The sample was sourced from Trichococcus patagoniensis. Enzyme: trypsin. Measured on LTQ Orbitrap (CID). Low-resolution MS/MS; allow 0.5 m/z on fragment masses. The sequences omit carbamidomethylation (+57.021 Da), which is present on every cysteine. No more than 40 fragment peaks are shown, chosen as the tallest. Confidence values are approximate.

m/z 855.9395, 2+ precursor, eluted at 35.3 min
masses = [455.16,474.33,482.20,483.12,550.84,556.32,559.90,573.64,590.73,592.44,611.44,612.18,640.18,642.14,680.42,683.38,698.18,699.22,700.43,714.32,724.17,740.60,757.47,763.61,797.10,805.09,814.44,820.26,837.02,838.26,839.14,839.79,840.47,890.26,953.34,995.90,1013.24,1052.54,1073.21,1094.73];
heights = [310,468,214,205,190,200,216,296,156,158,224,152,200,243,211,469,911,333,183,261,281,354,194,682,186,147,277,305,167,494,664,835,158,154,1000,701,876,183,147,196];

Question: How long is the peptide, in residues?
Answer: Length: 16 residues.

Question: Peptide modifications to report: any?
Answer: Yes. On the peptide: oxidation on M6.

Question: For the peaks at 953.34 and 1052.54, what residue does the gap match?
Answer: gap=99.20; residue=valine (V); residue mass=99.07

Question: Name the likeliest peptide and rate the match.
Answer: {"ALVNNM[Oxidation]VVGVSEGFMK": 0.99}

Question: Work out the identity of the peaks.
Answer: {"y4": 482.20, "b6-NH3": 642.14, "y6": 698.18, "y6 isotope": 699.22, "y13++": 714.32, "y14++": 763.61, "y7": 797.10, "y15++": 820.26, "y9": 953.34, "b10": 1013.24, "y10": 1052.54}

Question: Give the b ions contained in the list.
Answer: b10.

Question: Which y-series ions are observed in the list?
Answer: y4, y6, y7, y9, y10, y13, y14 and y15.